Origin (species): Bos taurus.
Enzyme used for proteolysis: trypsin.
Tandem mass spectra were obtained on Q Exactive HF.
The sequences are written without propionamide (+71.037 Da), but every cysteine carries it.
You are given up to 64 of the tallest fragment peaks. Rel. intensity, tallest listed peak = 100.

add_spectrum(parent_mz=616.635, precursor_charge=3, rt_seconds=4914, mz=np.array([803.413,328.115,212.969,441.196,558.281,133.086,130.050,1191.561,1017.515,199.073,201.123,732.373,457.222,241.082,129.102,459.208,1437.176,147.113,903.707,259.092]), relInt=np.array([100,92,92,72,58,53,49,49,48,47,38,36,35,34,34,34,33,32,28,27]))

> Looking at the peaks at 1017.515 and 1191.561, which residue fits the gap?
For a gap of 174.046, the match is cysteine (C) with propionamide, with residue mass 174.046.

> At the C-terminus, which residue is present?
The residue is lysine (K).

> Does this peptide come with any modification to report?
Yes; acetylation on the N-terminus.

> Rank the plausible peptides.
(ac)-SESLVVCDVAEDLVEK - confident, 99%

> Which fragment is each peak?
y1-H2O = 129.102, b1 = 130.050, y1 = 147.113, internal SL = 201.123, b2-H2O = 241.082, b2 = 259.092, b3-H2O = 328.115, b4-H2O = 441.196, b4 = 459.208, b5 = 558.281, y6 = 732.373, y7 = 803.413, y9 = 1017.515, y10 = 1191.561

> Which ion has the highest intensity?
What appears at m/z 803.413 is y7, namely the last 7 residues (AEDLVEK), charge 1+.

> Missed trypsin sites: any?
No, none.

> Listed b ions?
b1, b2, b4 and b5.

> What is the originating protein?
Glia maturation factor beta (GMFB, P60984), residues 2 to 17.